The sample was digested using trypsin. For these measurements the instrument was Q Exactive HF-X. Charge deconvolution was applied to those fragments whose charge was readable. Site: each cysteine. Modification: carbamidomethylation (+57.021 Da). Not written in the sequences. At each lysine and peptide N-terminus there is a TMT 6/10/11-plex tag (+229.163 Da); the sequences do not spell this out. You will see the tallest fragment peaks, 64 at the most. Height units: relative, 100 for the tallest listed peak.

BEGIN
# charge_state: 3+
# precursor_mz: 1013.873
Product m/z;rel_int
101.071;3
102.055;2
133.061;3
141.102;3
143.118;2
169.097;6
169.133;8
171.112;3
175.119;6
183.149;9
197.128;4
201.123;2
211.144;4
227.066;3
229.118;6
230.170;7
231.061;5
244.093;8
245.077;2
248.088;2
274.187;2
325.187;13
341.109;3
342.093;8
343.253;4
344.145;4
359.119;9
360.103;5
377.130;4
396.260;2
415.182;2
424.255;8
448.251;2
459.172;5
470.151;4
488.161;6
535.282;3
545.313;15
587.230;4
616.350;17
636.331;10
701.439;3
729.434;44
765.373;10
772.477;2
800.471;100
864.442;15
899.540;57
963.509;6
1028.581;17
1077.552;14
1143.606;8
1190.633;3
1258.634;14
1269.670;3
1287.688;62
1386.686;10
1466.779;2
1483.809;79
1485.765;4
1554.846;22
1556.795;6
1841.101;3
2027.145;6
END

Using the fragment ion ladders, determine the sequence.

The 3+ precursor ion, m/z 1013.873, has neutral mass 3038.597 Da.

The y ladder begins at 19.018 (water plus a proton) and is read from the C-terminus:
y1 175.119: +156.101 = R
y2 274.187: +99.068 = V
y4 448.251: +174.064 = perhaps S + S
y5 535.282: +87.031 = S
y6 636.331: +101.049 = T
y7 765.373: +129.042 = E
y8 864.442: +99.069 = V
y9 963.509: +99.067 = V
y10 1077.552: +114.043 = N
y11 1190.633: +113.081 = L/I
y12 1287.688: +97.055 = P
y14 1483.809: +196.121 = a gap that fits P + V (order open)
y15 1554.846: +71.037 = A
The gap from the last y ion to the whole peptide (MH+) is 1484.76, which corresponds to unidentified residues

b ions: N-terminus first, starting mass one proton (1.007):
b1 343.253: +342.246 = L/I with the terminal +229.16
b3 545.313: +202.060 = a gap that fits A + M, or D + S (order open)
b4 616.350: +71.037 = A
b5 729.434: +113.084 = L/I
b6 800.471: +71.037 = A
b7 899.540: +99.069 = V
b8 1028.581: +129.041 = E
b9 1143.606: +115.025 = D
b10 1258.634: +115.028 = D
b11 1386.686: +128.052 = Q
b12 1485.765: +99.079 = V
b13 1556.795: +71.030 = A

These steps get as far as L{202.060}ALAVEDDQVA{196.121}PLNVVETS{174.064}VR, leaving the gaps open. L = Leu or Ile.

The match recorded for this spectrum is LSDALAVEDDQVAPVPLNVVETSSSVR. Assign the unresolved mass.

- SD: calculated 202.059, observed 202.060
- PV: calculated 196.121, observed 196.121
- SS: calculated 174.064, observed 174.064
The peptide's calculated mass is 3038.597 Da.

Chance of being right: 0.99
Annotation: 101.071 Q immonium, 102.055 E immonium, 141.102 AP-CO internal, 143.118 AV-CO internal, 169.097 AP internal, 169.133 PV-CO internal, 171.112 AV internal, 175.119 y1, 183.149 PL-CO internal, 197.128 PV internal, 201.123 VE-CO internal, 211.144 PL internal, 227.066 ED-H2O internal, 229.118 VE internal, 230.170 tag ion, 231.061 DD internal, 244.093 DQ internal, 245.077 ED internal, 274.187 y2, 325.187 PLN internal, 342.093 EDD-H2O internal, 343.253 b1, 344.145 VED internal, 359.119 DDQ internal, 360.103 EDD internal, 415.182 AVED internal, 424.255 VPLN internal, 448.251 y4, 459.172 VEDD internal, 488.161 EDDQ internal, 535.282 y5, 545.313 b3, 616.350 b4, 636.331 y6, 701.439 a5, 729.434 b5, 765.373 y7, 772.477 a6, 800.471 b6, 864.442 y8, 899.540 b7, 963.509 y9, 1028.581 b8, 1077.552 y10, 1143.606 b9, 1190.633 y11, 1258.634 b10, 1269.670 y12-H2O, 1287.688 y12, 1386.686 b11, 1466.779 y14-NH3, 1483.809 y14, 1485.765 b12, 1554.846 y15, 1556.795 b13